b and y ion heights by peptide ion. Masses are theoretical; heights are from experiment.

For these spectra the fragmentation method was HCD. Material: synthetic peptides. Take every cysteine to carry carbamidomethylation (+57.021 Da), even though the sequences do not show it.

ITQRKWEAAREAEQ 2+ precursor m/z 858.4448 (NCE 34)
147.076, 16% "y1"
215.139, 10% "b2"
476.199, 6% "y4"
499.299, 21% "b4"
620.849, 24% "b10++"
627.394, 13% "b5"
632.300, 8% "y5"
685.370, 22% "b11++"
687.350, 14% "y11++"
703.337, 8% "y6"
720.889, 19% "b12++"
751.379, 10% "y12++"
774.374, 43% "y7"
785.410, 100% "b13++"
813.473, 6% "b6"
903.417, 24% "y8"
942.516, 29% "b7"
1089.496, 62% "y9"
1217.591, 54% "y10"

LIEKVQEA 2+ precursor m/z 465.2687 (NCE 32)
219.098, 4% "y2"
227.175, 24% "b2"
347.156, 16% "y3"
356.218, 7% "b3"
408.727, 3% "y7++"
446.225, 7% "y4"
484.313, 2% "b4"
574.320, 18% "y5"
583.381, 7% "b5"
703.362, 100% "y6"
711.440, 7% "b6"
816.446, 26% "y7"
840.483, 2% "b7"

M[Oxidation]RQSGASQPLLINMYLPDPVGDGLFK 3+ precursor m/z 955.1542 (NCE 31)
147.113, 10% "y1"
294.181, 10% "y2"
367.666, 3% "b7++"
416.732, 6% "y8++"
431.695, 13% "b8++"
432.202, 3% "b3"
464.287, 19% "y4"
480.222, 26% "b9++"
519.234, 3% "b4"
522.772, 16% "y10++"
536.764, 32% "b10++"
579.314, 10% "y5"
593.306, 42% "b11++"
636.335, 29% "y6"
647.293, 10% "b6"
649.848, 10% "b12++"
706.869, 13% "b13++"
734.325, 10% "b7"
772.390, 23% "b14++"
832.456, 87% "y8"
862.384, 65% "b8"
910.463, 3% "b16++"
947.483, 10% "y9"
1044.536, 100% "y10"
1072.520, 16% "b10"
1157.620, 23% "y11"
1185.604, 16% "b11"
1298.688, 10% "b12"
1320.683, 13% "y12"
1451.724, 6% "y13"
1565.767, 3% "y14"
1678.851, 3% "y15"

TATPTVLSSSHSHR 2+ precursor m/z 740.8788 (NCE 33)
173.092, 28% "b2"
175.119, 10% "y1"
274.140, 11% "b3"
312.178, 6% "y2"
399.210, 9% "y3"
455.728, 3% "y8++"
472.240, 2% "b5"
505.262, 8% "y9++"
536.269, 6% "y4"
555.786, 8% "y10++"
571.309, 3% "b6"
604.313, 100% "y11++"
623.301, 8% "y5"
654.836, 24% "y12++"
690.355, 2% "y13++"
710.333, 16% "y6"
797.365, 50% "y7"
910.449, 58% "y8"
1009.517, 17% "y9"
1110.565, 13% "y10"
1207.618, 45% "y11"
1308.666, 3% "y12"